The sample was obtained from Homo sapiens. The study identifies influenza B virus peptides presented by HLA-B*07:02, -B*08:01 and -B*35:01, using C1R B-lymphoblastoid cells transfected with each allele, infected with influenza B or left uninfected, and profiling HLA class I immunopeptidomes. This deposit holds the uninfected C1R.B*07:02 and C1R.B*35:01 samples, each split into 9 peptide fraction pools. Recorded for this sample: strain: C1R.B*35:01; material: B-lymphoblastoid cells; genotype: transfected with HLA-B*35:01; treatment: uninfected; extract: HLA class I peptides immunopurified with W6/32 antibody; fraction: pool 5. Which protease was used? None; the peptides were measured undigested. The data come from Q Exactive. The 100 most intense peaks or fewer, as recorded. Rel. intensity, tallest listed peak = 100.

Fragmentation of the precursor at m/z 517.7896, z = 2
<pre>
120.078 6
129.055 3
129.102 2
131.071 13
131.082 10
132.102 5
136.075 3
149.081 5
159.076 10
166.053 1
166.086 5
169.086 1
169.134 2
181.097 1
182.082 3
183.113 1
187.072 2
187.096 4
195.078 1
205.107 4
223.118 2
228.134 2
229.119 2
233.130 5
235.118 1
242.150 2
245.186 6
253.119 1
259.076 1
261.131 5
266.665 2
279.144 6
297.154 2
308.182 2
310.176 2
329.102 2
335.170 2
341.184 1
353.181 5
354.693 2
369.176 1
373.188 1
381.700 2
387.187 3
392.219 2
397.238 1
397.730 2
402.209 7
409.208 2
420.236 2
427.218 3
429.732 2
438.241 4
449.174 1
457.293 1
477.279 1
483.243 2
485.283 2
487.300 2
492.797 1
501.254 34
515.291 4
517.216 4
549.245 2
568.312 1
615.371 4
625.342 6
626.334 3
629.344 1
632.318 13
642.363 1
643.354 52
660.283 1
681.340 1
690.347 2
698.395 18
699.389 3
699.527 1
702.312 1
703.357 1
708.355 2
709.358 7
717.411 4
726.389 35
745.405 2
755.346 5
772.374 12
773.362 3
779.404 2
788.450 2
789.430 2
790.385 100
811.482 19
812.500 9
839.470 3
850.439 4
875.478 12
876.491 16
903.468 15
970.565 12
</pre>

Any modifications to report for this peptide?
Yes, the peptide has oxidation on M7.

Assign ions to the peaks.
132.102 y1+, 245.186 y2+, 392.219 y3+, 876.491 y7+, 159.076 b2+, 402.209 b4+, 515.291 b5+, 643.354 b6+, 790.385 b7+, 903.468 b8+, 812.500 y7-CH4SO+, 625.342 b6-H2O+, 626.334 b6-NH3+, 726.389 b7-CH4SO+, 772.374 b7-H2O+, 773.362 b7-NH3+, 387.187 b7-NH3++, 839.470 b8-CH4SO+, 131.082 a2+, 487.300 a5+, 875.478 a8+, 242.150 int(LQ), 485.283 int(SRLQ)

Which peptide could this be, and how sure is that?
SASRLQM[Oxidation]IL
Certainty: near certain

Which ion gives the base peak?
The signal at m/z 790.385 corresponds to b7+, namely the first 7 residues (SASRLQM), charge 1+.